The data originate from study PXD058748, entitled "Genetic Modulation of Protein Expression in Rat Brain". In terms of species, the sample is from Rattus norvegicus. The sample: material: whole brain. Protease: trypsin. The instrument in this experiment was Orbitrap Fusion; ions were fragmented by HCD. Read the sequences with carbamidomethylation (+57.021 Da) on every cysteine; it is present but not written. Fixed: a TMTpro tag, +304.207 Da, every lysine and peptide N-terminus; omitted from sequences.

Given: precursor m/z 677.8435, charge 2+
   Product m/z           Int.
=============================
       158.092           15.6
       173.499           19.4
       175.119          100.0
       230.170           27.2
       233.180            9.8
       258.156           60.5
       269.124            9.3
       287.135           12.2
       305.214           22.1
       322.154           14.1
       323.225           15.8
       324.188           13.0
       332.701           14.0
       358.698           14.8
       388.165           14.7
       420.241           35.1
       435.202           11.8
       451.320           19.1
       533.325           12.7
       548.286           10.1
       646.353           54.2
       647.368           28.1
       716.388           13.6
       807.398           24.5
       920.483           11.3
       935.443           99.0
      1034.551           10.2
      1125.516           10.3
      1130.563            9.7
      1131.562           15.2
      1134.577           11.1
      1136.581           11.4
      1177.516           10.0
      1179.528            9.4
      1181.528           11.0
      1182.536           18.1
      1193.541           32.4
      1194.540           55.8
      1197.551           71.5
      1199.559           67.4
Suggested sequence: DLNCLMER
Est. probability: 0.99
Runners-up: none close
Formula: C49[13C]7H96N14[15N]2O18S2 | Calculated monoisotopic mass: 1353.6705 Da | Cleavages seen: 6 of 7 | Protein match: TIAM Rac1 associated GEF 1 (Tiam1, A0ABK0LCY7) | Residues: 1076-1083 | Organism: Rattus norvegicus | Residues the ladder does not order: M6-E7
Assigned peaks: y1 at 175.12, y7 at 935.44, b1 at 420.24, b3 at 647.37, b4 at 807.40, intact tag at 305.21, y1-NH3 at 158.09, int(LNC) at 388.17, b2 at 533.33, y2-NH3 at 287.14, y3 at 435.20, b5 at 920.48, y4 at 548.29